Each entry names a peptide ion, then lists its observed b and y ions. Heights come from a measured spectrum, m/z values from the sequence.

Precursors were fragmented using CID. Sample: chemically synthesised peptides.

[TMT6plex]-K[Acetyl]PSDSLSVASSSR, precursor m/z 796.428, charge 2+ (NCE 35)
400.276 340 b1
436.215 20 y4
493.771 10 b7^2+
507.252 30 y5
584.361 10 b3
606.321 20 y6
693.353 40 y7
699.387 390 b4
786.419 60 b5
806.437 20 y8
893.469 539 y9
899.504 30 b6
986.536 40 b7
1008.496 30 y10
1085.604 40 b8
1095.528 20 y11
1156.641 60 b9
1192.580 999 y12
1243.673 20 b10
1417.737 20 b12

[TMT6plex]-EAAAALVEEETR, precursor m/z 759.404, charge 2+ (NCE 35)
276.167 330 y2
359.213 500 b1
405.209 180 y3
430.250 270 b2
473.746 120 y8^2+
501.287 480 b3
509.264 20 y9^2+
534.252 480 y4
544.783 60 y10^2+
572.324 430 b4
580.301 60 y11^2+
643.361 999 b5
663.294 140 y5
855.514 470 b7
875.447 240 y7
946.484 370 y8
984.556 490 b8
1017.521 450 y9
1088.558 310 y10
1113.599 300 b9
1159.595 529 y11
1242.641 390 b10
1343.689 190 b11

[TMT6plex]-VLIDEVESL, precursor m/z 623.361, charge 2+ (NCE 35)
219.134 316 y2
348.177 184 y3
442.323 26 b2
447.245 53 y4
555.407 131 b3
670.434 53 b4
691.314 79 y6
799.476 289 b5
898.545 710 b6
1027.587 999 b7
1114.619 53 b8

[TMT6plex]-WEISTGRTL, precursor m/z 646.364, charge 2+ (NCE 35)
233.150 49 y2
389.251 24 y3
416.250 244 b1
446.272 49 y4
530.293 999 b7^2+
545.292 755 b2
547.320 73 y5
580.817 171 b8^2+
634.352 219 y6
658.376 268 b3
745.408 244 b4
747.436 609 y7
846.456 122 b5
876.479 439 y8
903.477 146 b6

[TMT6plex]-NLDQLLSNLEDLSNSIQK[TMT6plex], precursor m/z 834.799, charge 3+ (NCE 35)
344.213 36 b1
352.729 24 y4^2+
376.276 820 y1
409.750 24 y5^2+
457.297 48 b2
504.334 999 y2
509.808 36 y7^2+
567.322 71 y8^2+
572.324 95 b3
617.418 392 y3
631.843 36 y9^2+
688.385 71 y10^2+
700.383 274 b4
704.450 404 y4
745.407 357 y11^2+
788.923 143 y12^2+
813.467 833 b5
818.493 416 y5
845.465 59 y13^2+
902.007 48 y14^2+
905.525 285 y6
926.551 571 b6
966.036 36 y15^2+
1013.583 202 b7
1018.609 24 y7
1023.549 36 y16^2+
1080.091 48 y17^2+
1127.626 119 b8
1133.636 48 y8
1240.710 143 b9
1262.679 71 y9
1369.752 143 b10
1375.763 36 y10
1484.779 83 b11
1597.864 107 b12
1684.896 48 b13

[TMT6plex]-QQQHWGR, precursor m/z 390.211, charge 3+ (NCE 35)
175.119 90 y1
209.614 20 y3^2+
232.140 260 y2
278.143 240 y4^2+
342.172 20 y5^2+
358.229 190 b1
376.206 659 b4^2+
418.220 999 y3
469.246 150 b5^2+
486.287 280 b2
497.756 110 b6^2+
555.279 519 y4
614.346 470 b3
683.337 60 y5
751.405 40 b4
811.396 20 y6

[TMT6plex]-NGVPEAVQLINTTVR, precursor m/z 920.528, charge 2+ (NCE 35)
344.213 110 b1
401.235 270 b2
472.780 270 y8^2+
476.283 20 y4
500.303 460 b3
590.326 40 y5
703.410 40 y6
726.398 90 b5
797.435 70 b6
816.494 30 y7
896.504 70 b7
944.552 80 y8
1024.562 50 b8
1043.621 60 y9
1114.658 120 y10
1137.646 50 b9
1243.700 20 y11
1250.731 60 b10
1340.753 999 y12
1364.774 20 b11
1439.822 20 y13
1496.843 70 y14
1665.937 30 b14

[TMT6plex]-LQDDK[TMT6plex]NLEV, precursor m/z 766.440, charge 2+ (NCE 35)
343.254 100 b1
360.213 10 y3
471.313 100 b2
529.816 70 b5^2+
586.340 839 b3
586.837 270 b6^2+
595.317 10 y8^2+
643.379 480 b7^2+
701.367 699 b4
707.901 999 b8^2+
831.514 579 y5
946.541 529 y6
1058.625 10 b5
1061.568 90 y7
1172.668 60 b6
1189.626 110 y8
1285.752 10 b7